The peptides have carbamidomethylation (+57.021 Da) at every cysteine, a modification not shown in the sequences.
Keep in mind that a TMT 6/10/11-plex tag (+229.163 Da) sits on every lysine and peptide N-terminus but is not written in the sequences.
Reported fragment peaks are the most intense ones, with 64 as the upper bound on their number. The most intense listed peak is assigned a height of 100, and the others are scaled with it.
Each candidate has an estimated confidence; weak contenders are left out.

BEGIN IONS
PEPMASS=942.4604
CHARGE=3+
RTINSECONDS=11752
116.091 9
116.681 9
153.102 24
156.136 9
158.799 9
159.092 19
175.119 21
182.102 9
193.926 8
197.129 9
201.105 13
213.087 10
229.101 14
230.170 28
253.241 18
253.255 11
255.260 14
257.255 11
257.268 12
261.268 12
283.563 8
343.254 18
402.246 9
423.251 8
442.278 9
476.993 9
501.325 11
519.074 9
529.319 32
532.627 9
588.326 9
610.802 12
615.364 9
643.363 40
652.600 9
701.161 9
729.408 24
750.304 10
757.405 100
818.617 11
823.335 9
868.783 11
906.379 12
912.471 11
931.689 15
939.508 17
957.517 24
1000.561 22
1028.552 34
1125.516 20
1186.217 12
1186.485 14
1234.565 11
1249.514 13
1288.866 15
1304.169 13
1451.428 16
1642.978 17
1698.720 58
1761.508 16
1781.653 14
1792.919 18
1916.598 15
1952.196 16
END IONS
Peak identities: immonium W 159.092; y1 175.119; tag ion 230.170; b1 343.254; y4 402.246; a3 501.325; b3 529.319; y5 588.326; a4 615.364; b4 643.363; a5 729.408; b5 757.405; b7-18 939.508; b7 957.517; a8 1000.561; b8 1028.552
First choice: LGENNLSAVPMTEDGFAMMWAGVR
Match probability: 0.90
Modified residues: only the fixed ones
Monoisotopic mass: 2824.3549 Da
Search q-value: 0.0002
Organism: Mytilus galloprovincialis
Order not fixed by the main ion series: G2-E3, L6-S7, V9-M19, A21-V23

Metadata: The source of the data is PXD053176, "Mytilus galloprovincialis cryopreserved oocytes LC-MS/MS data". The sample material stems from Mytilus galloprovincialis. Sample conditions: material: oocytes; multiplexed conditions: seawater control, DMSO 1.5 M, ethylene glycol 1.5 M, each cryoprotectant with flash freezing or monitored slow freezing; fraction: 6. For digestion, trypsin was used. MS/MS acquired on LTQ Orbitrap Elite.